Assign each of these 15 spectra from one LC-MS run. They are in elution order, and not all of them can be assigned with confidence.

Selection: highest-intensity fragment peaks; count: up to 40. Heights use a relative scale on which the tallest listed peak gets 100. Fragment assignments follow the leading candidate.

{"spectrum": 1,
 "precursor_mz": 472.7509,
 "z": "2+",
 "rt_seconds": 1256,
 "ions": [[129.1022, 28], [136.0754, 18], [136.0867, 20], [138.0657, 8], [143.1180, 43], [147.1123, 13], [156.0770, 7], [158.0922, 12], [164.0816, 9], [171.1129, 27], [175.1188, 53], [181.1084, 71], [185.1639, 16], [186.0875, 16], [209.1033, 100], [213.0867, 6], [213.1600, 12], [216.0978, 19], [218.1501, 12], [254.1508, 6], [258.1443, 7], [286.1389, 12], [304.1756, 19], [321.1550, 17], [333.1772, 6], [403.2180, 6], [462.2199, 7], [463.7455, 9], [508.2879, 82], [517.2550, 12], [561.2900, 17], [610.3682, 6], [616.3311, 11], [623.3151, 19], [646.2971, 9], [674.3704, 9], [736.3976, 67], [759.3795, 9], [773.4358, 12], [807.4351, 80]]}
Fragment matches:
ion	m/z
y1	175.12
y4	508.29
y5	623.32
y6	736.40
y7	807.44
b2	209.10
y1-17	158.09
y2-17	321.16
b3-18	304.18
a2	181.11
precursor-18^2	463.75
int(GL-28)	143.12
int(GL)	171.11
int(LDG)	286.14
Imm-Y	136.08
Top hit: HALDGLYR
Estimated probability: 0.99
Other candidates: none
Molecular formula: C42H65N13O12; Precursor error: -0.3 ppm; Matched intensity: 69%; Peptide ends: one end was not made by the enzyme

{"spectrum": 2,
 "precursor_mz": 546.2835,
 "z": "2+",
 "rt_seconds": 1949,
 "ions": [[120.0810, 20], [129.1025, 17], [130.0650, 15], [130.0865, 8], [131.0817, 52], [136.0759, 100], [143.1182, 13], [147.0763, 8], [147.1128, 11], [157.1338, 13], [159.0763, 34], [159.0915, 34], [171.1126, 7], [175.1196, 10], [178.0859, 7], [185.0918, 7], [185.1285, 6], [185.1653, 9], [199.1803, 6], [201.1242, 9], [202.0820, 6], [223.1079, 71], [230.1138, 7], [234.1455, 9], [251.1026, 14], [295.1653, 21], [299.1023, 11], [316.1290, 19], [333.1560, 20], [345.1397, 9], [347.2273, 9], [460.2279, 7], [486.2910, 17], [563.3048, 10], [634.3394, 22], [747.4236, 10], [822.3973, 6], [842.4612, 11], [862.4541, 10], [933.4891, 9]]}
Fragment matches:
ion	m/z
y1	147.11
y2	234.15
y3	347.23
y5	563.30
y6	634.34
y7	747.42
y8	862.45
y9	933.49
b2	159.08
b3	230.11
b4	345.14
y1-18	129.10
y1-17	130.09
a2	131.08
Top hit: SAADIASELSK
Estimated probability: 0.99
Other candidates: none
Molecular formula: C45H78N12O19; Precursor error: +1.7 ppm; Matched intensity: 32%; Peptide ends: one end was not made by the enzyme

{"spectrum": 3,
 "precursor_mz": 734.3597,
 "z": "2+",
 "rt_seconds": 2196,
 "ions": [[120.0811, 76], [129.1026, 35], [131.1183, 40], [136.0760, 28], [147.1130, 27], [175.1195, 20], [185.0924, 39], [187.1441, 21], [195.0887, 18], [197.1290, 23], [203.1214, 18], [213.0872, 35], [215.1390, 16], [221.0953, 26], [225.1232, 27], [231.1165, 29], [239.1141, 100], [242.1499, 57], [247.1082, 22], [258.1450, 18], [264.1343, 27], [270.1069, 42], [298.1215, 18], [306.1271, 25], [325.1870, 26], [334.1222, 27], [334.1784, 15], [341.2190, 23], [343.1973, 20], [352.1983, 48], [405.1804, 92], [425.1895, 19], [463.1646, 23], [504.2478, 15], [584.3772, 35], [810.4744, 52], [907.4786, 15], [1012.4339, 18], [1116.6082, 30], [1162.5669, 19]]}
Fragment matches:
ion	m/z
y1	147.11
y3	425.19
y8	1012.43
b2	242.15
b3	343.20
y1-18	129.10
y10-64	1162.57
b2-17	225.12
b3-18	325.19
Top hit: LQTLTDEEIMM(ox)K
Estimated probability: 0.40
Other candidates: LQTLTDEEIM(ox)MK 0.30
The peaks do not settle the modification site.

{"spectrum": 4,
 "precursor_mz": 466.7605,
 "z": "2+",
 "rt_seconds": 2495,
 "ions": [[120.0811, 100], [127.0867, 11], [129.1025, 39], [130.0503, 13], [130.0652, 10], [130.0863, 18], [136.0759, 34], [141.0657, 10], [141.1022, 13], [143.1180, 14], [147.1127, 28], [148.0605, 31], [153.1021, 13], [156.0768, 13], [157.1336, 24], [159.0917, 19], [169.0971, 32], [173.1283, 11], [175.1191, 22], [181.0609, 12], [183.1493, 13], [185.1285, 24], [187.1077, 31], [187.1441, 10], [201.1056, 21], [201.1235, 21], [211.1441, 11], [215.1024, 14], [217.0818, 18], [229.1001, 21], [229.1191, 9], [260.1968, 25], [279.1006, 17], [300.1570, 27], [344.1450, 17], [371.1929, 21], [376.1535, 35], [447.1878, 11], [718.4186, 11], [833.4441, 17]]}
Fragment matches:
ion	m/z
y1	147.11
y2	260.20
y6	718.42
y7	833.44
b2	215.10
y1-18	129.10
y1-17	130.09
a2	187.11
Top hit: VDLDMVLK
Estimated probability: 0.98
Other candidates: none
Molecular formula: C41H73N9O13S; Precursor error: +1.7 ppm; Matched intensity: 22%; Peptide ends: one end was not made by the enzyme

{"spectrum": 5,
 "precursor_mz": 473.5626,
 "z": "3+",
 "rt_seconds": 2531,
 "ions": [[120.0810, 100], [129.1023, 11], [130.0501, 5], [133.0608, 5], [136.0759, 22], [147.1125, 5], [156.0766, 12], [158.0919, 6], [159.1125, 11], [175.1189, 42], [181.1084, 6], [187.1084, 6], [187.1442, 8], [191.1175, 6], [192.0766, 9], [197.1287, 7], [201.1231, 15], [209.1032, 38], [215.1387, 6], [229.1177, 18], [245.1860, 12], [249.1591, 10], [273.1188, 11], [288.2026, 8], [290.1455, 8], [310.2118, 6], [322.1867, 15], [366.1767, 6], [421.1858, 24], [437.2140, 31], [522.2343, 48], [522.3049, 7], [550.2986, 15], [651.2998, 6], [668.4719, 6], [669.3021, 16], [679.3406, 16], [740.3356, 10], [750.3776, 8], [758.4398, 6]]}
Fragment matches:
ion	m/z
y1	175.12
y2	290.15
y3	421.19
y4	522.23
y5	669.30
y6	740.34
b2	209.10
b3	322.19
b4	437.21
b5	550.30
b6	679.34
b7	750.38
y1-17	158.09
y2-17	273.12
a2	181.11
a5	522.30
int(LD-28)	201.12
int(LD)	229.12
int(HLD)	366.18
Imm-F	120.08
Top hit: AHLDIEAFTMDR
Estimated probability: 0.99
Other candidates: none
Molecular formula: C61H95N17O20S; Precursor error: -0.0 ppm; Matched intensity: 73%; Peptide ends: one end was not made by the enzyme

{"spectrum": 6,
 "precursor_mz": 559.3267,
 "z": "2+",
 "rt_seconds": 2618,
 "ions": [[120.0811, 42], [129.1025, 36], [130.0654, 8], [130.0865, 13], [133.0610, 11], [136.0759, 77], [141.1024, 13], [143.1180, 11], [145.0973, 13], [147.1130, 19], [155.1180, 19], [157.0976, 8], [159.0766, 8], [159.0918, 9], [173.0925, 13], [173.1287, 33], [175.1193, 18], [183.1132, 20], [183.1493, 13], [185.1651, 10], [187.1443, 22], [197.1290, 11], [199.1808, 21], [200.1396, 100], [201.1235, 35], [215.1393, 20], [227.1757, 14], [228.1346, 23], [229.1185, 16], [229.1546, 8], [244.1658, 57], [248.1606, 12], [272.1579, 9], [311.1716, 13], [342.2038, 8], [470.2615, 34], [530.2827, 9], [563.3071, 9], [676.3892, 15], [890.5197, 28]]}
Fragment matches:
ion	m/z
y1	147.11
y2	248.16
y5	563.31
y6	676.39
y8	890.52
b2	228.13
y1-18	129.10
y1-17	130.09
b3-18	311.17
a2	200.14
Top hit: NITLLSDITK
Estimated probability: 0.99
Other candidates: none
Molecular formula: C49H88N12O17; Precursor error: -0.2 ppm; Matched intensity: 31%; Peptide ends: one end was not made by the enzyme

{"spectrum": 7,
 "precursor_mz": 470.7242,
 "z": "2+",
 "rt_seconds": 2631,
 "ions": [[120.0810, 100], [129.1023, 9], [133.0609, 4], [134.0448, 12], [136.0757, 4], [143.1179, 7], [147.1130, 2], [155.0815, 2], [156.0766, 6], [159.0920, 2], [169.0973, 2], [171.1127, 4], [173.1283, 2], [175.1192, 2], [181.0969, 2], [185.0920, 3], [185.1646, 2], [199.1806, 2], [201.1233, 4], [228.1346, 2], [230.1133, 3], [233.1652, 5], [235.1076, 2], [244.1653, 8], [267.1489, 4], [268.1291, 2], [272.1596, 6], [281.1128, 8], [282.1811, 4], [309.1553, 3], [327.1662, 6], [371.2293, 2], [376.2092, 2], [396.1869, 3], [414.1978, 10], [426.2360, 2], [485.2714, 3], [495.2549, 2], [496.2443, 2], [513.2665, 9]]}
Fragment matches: none
Top hit: unidentified

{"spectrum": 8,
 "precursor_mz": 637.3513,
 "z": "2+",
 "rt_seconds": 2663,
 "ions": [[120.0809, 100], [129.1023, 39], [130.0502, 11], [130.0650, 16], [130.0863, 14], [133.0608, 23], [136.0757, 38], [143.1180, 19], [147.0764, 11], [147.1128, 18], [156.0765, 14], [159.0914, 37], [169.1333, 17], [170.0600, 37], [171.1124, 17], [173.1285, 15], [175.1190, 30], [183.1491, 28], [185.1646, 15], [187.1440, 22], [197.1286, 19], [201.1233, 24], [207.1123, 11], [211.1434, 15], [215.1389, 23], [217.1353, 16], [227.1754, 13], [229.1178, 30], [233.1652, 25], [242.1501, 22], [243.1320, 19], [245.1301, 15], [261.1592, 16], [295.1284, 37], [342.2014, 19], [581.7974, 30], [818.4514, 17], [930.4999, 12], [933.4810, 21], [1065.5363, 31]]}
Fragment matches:
ion	m/z
y1	175.12
y7	818.45
y8	933.48
b3	242.15
Top hit: GAIVDQMTLGLR
Estimated probability: 0.70
Other candidates: none

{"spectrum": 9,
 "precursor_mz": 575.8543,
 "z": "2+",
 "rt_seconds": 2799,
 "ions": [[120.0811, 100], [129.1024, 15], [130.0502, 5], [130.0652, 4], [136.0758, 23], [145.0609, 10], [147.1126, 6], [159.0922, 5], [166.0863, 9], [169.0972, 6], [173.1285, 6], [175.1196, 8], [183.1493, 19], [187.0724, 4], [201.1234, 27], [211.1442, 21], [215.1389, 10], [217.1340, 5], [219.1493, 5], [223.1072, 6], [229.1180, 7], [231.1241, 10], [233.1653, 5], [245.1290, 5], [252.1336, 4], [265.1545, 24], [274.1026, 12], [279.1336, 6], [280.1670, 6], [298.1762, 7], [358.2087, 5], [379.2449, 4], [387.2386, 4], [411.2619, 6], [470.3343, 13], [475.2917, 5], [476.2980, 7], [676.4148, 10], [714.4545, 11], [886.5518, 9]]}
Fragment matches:
ion	m/z
y2	265.15
y4	475.29
b6	676.41
b7^2	387.24
b8	886.55
int(PSL-18)	280.17
int(PSL)	298.18
int(PSLI)	411.26
Imm-F	120.08
Top hit: KHPSLIPLFV
Estimated probability: 0.45
Other candidates: none

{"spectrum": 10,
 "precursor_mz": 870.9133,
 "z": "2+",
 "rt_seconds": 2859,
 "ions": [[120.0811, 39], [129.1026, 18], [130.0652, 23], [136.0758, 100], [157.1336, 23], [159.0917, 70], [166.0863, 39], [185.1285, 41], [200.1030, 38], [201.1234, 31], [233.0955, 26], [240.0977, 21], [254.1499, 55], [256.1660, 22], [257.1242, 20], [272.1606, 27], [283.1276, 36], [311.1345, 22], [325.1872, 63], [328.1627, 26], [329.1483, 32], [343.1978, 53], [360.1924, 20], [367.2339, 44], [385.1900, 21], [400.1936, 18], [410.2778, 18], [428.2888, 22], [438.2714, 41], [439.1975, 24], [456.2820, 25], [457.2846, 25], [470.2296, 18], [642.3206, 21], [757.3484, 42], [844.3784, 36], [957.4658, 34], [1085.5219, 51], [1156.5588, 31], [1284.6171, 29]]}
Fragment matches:
ion	m/z
y1	166.09
y2	329.15
b3	400.19
b5	642.32
b6	757.35
b7	844.38
b8	957.47
b9	1085.52
b10	1156.56
b11	1284.62
y3-18	439.20
b8-18^2	470.23
int(QAQ)	328.16
Imm-F	120.08
Imm-Y	136.08
Top hit: RQDLEDSLQAQQYF
Estimated probability: 0.99
Other candidates: none
Molecular formula: C75H113N21O27; Precursor error: +0.3 ppm; Matched intensity: 40%; Peptide ends: one end was not made by the enzyme

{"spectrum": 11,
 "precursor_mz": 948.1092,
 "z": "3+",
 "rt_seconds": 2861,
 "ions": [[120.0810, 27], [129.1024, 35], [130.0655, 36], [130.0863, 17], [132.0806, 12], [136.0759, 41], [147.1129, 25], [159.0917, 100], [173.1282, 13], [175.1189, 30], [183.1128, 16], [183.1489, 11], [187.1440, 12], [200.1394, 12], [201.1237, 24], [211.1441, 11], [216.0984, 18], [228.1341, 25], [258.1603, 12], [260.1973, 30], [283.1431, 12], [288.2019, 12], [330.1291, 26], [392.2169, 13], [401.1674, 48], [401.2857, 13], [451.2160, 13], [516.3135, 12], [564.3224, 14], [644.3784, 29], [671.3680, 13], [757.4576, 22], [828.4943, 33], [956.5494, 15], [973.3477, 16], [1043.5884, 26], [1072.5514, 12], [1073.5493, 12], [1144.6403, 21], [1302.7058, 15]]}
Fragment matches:
ion	m/z
y1	175.12
y2	288.20
y3	401.29
y4	516.31
y5	644.38
y6	757.46
y7	828.49
y8	956.55
y9	1043.59
y10	1144.64
y12	1302.71
b8	973.35
int(IGG)	228.13
Top hit: MDNENMHTPDIGGQGTTSQAIQDIIR
Estimated probability: 0.90
Other candidates: none
Molecular formula: C115H188N36O44S2; Precursor error: +1.3 ppm; Matched intensity: 30%; Peptide ends: one end was not made by the enzyme

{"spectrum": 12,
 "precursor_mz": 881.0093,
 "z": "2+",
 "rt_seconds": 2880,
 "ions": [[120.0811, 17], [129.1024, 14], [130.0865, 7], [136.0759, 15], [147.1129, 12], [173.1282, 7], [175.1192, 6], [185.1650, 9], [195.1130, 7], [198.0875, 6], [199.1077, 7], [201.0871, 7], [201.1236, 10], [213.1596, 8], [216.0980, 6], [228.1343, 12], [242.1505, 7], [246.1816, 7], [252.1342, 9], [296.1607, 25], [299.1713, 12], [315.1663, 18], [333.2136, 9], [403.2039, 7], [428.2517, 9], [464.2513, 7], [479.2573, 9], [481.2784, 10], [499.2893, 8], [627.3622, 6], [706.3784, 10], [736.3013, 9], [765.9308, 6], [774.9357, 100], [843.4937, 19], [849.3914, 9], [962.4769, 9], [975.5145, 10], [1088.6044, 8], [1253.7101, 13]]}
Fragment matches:
ion	m/z
y1	147.11
y2	246.18
y3	333.21
y8	843.49
y12	1253.71
y12^2	627.36
y15^2	774.94
b2	213.16
y1-18	129.10
y1-17	130.09
y15-18^2	765.93
a2	185.17
int(PP)	195.11
int(QS-18)	198.09
int(PT)	199.11
int(AE)	201.09
int(QS)	216.10
int(IQ)	242.15
int(PPT)	296.16
int(QSV)	315.17
int(IQSV)	428.25
int(PPTPA)	464.25
Top hit: LVPPTPAEIPTAIQSVK
Estimated probability: 0.90
Other candidates: none
Molecular formula: C81H137N19O24; Precursor error: -2.5 ppm; Matched intensity: 64%; Peptide ends: one end was not made by the enzyme

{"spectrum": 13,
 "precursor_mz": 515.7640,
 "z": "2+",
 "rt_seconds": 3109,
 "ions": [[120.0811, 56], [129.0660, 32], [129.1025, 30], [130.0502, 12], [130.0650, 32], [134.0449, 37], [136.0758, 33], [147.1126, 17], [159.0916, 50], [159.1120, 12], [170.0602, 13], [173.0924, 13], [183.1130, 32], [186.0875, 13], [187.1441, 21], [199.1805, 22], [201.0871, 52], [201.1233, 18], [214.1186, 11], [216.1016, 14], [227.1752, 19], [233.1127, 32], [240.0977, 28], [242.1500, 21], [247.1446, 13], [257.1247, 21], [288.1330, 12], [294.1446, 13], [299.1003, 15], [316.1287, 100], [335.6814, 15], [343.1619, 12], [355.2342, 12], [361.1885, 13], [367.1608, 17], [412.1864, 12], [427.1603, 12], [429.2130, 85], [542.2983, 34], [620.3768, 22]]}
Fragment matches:
ion	m/z
y1	134.04
y2	233.11
b2	316.13
b3	429.21
b4	542.30
y3-18	343.16
a2	288.13
int(LLQ)	355.23
Imm-W	159.09
Top hit: WELLQQVD
Estimated probability: 0.98
Other candidates: none
Molecular formula: C47H71N11O15; Precursor error: +0.3 ppm; Matched intensity: 37%; Peptide ends: one end was not made by the enzyme

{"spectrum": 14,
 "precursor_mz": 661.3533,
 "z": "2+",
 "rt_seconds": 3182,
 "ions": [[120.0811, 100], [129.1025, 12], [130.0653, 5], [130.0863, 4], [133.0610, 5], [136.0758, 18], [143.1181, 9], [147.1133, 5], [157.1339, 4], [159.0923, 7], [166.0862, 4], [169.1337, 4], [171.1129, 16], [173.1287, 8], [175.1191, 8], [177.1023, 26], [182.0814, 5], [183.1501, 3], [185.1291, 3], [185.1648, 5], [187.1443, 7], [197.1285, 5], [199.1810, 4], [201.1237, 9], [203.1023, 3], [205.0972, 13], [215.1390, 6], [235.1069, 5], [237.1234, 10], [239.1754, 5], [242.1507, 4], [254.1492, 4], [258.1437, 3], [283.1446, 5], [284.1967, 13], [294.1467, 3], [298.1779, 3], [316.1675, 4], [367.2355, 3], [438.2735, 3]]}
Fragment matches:
ion	m/z
y2	237.12
y3	294.15
b2	171.11
b3	284.20
a2	143.12
int(AL-28)	157.13
int(VT-28)	173.13
int(GF-28)	177.10
int(AL)	185.13
int(VT)	201.12
int(GF)	205.10
Imm-F	120.08
Top hit: VALVTASTDGIGFA
Estimated probability: 0.35
Other candidates: none

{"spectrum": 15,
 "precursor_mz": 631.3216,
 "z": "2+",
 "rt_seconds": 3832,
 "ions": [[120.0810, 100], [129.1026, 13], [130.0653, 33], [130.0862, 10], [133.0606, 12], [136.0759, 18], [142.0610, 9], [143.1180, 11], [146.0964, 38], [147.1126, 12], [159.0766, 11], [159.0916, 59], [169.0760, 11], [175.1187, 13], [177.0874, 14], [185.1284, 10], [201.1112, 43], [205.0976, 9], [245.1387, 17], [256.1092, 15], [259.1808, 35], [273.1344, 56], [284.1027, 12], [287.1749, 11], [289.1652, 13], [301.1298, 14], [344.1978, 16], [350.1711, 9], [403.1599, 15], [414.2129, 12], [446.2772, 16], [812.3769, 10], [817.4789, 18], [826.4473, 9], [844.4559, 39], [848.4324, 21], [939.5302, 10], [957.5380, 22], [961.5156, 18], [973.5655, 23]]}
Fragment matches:
ion	m/z
y1	147.11
y3	446.28
y6	848.43
y7	961.52
b2	301.13
b3	414.21
y1-18	129.10
y1-17	130.09
b2-17	284.10
a2	273.13
int(SEW)	403.16
Imm-W	159.09
Top hit: NWLSEWWLK
Estimated probability: 0.98
Other candidates: none
Molecular formula: C63H84N14O14; Precursor error: -0.4 ppm; Matched intensity: 31%; Peptide ends: one end was not made by the enzyme

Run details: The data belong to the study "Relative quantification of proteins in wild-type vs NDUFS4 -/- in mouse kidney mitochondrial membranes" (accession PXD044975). Origin (species): Mus musculus. Conditions of this sample: material: kidney mitochondrial membranes; genotype: Ndufs4 knockout (-/-); health: Leigh syndrome model; time: age 4-5 weeks. Digestion was done with trypsin. Tandem mass spectra were obtained on Q Exactive HF by means of HCD fragmentation.